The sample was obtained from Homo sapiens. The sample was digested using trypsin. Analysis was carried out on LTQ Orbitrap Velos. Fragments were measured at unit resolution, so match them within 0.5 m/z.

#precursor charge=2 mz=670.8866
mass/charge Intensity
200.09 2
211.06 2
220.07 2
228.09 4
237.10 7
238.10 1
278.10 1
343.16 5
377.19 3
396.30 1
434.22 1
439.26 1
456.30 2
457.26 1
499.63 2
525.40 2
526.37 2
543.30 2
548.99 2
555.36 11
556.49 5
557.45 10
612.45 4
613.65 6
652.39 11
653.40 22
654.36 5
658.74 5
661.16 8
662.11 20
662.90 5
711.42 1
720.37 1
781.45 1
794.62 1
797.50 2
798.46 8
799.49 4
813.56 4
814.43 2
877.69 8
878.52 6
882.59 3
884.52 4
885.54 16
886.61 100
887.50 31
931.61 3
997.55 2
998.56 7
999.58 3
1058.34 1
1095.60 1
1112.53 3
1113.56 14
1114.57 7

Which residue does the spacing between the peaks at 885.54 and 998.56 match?
The gap is 113.02, which matches leucine or isoleucine (L/I), residue mass 113.08.

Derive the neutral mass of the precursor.
From (m/z − 1.00728) × 2 we get 1339.759 Da.

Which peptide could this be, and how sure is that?
NLDLSWSELK(+4)K(+4)
Certainty: very high

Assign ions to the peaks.
396.30 y3+ +LK(+4)K(+4); 525.40 y4+ +E; 612.45 y5+ +S; 798.46 y6+ +W; 885.54 y7+ +S; 998.56 y8+ +L; 1113.56 y9+ +D; 557.45 y9++; 228.09 b2+ +NL; 343.16 b3+ +D; 456.30 b4+ +L; 662.11 parent-H2O++; 799.49 y6+ 13C; 999.58 y8+ 13C; 1114.57 y9+ 13C

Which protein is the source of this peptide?
Nuclear pore complex protein Nup160 (NUP160, Q12769), residues 486 to 496.

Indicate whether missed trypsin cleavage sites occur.
No missed sites.

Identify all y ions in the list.
y3, y4, y5, y6, y7, y8 and y9.

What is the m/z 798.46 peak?
The peak at m/z 798.46 comes from y6+, that is, the last 6 residues (WSELKK), charge 1+.